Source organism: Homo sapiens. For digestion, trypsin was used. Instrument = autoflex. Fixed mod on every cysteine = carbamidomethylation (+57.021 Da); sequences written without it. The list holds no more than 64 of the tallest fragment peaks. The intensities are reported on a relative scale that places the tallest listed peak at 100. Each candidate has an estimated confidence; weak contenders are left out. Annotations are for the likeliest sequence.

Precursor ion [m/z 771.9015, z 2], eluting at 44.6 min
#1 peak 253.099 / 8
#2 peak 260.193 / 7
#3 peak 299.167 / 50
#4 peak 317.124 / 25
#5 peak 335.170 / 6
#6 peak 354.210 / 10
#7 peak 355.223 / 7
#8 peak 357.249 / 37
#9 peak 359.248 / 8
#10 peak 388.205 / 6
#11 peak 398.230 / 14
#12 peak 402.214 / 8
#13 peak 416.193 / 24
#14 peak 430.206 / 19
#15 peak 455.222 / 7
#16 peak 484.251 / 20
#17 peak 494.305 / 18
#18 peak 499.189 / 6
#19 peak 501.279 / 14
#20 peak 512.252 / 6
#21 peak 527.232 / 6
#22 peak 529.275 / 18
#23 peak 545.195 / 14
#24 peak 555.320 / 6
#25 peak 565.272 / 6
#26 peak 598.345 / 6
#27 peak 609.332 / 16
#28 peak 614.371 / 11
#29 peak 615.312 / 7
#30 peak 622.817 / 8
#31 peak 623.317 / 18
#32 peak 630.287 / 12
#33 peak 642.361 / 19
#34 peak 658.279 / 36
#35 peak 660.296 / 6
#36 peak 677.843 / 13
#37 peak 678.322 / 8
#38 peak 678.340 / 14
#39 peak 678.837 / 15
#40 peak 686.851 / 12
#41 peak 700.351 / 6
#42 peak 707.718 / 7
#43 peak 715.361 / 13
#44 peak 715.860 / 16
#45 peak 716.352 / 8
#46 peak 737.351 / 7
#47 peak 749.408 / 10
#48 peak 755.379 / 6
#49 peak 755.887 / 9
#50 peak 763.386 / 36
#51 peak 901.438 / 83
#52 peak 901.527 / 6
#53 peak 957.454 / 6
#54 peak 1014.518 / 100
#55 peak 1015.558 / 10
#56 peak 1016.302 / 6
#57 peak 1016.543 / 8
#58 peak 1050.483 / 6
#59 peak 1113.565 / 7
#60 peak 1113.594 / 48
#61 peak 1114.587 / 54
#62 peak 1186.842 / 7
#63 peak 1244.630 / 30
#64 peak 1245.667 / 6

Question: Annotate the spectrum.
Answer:
260.19 y2 +LK
357.25 y3 +P
494.31 y4 +H
609.33 y5 +D
901.44 y7 +EY
1014.52 y8 +L
1113.59 y9 +V
1244.63 y10 +M
622.82 y10^2
686.85 y11^2 +Q
715.36 y12^2 +G
299.17 b3 +LGQ
430.21 b4 +M
529.28 b5 +V
642.36 b6 +L
755.38 y6-17
677.84 y11-18^2
678.34 y11-17^2
512.25 b5-17
402.21 a4
501.28 a5
763.39 precursor-17^2
317.12 internal GQM
416.19 internal GQMV
545.20 internal EYDH
678.84 y11-17^2 iso1
715.86 y12^2 iso1

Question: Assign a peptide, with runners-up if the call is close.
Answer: LGQMVLEYDHPLK (0.99)